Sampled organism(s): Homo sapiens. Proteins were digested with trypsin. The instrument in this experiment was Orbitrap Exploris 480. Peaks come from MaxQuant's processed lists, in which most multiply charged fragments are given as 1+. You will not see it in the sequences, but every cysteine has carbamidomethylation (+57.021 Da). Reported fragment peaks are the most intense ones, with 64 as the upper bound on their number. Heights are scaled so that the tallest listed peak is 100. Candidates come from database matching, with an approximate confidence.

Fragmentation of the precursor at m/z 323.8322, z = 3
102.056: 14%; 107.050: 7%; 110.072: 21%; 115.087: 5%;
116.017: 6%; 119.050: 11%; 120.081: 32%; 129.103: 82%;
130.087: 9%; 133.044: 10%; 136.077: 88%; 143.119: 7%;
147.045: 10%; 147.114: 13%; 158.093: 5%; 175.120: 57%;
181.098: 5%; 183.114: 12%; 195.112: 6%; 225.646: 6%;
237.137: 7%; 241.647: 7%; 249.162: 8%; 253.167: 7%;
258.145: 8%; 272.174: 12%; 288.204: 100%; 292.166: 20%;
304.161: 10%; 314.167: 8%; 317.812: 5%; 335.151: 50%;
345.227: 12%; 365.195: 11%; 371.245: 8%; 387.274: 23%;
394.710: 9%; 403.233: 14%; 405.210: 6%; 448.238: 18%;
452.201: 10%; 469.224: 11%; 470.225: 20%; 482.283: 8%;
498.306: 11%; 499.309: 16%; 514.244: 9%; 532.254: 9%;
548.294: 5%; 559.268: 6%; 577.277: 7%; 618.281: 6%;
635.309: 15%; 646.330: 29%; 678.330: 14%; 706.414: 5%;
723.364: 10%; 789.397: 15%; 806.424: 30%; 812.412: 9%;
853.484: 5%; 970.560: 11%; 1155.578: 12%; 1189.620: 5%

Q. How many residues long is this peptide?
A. 7 residues in total.

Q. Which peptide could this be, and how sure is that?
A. YKTELCR [0.99]

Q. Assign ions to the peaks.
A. 136.077 imm Y; 175.120 y1; 335.151 y2; 806.424 y6; 292.166 b2; 448.238 y3; 789.397 y6-NH3; 102.056 imm E; 678.330 y5; 133.044 imm C(cam); 394.710 y6-H2O++; 577.277 y4; 559.268 y4-H2O; 158.093 y1-NH3

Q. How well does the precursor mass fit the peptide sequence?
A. Compared with the calculated m/z (323.8323), the error amounts to -0.2 ppm.

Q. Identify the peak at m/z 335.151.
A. Peak at m/z 335.151, assigned y2: the last 2 residues (CR), charge 1+.

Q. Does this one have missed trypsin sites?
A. The number of missed sites is 1: after K2.